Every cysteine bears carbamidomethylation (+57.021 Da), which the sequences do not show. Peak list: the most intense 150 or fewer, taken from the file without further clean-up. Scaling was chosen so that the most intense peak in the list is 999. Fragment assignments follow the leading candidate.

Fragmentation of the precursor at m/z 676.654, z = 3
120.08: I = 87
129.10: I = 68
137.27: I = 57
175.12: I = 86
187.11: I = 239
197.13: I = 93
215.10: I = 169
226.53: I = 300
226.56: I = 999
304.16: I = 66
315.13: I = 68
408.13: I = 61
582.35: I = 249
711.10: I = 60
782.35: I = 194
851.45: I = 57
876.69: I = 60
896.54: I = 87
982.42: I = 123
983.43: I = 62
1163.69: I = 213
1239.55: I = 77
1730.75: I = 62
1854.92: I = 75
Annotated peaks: 175.12: y1 +R; 304.16: y2 +E; 782.35: y6; 982.42: y8 +AE; 1239.55: y10 +WA; 215.10: b2 +DV; 187.11: a2; 120.08: immonium F; 983.43: y8 iso1
Best match: DVVTFLNWAAEPEHDER
Confidence in the match: 90%
Modified residues: none
Formula: C90H130N24O30
Calculated mass: 2026.9385 Da
Backbone bonds with an ion: 6 of 16
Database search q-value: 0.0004
Neutral mass: 2026.940 Da
Residues the ladder does not order: D1-V2, V3-N7, W8-A9, A10-E11, P12-D15

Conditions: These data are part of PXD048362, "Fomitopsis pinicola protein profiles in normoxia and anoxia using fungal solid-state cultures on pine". The sample was taken from Fomitopsis pinicola. Proteolysis was carried out with trypsin. The measurements were made on Orbitrap Exploris 480.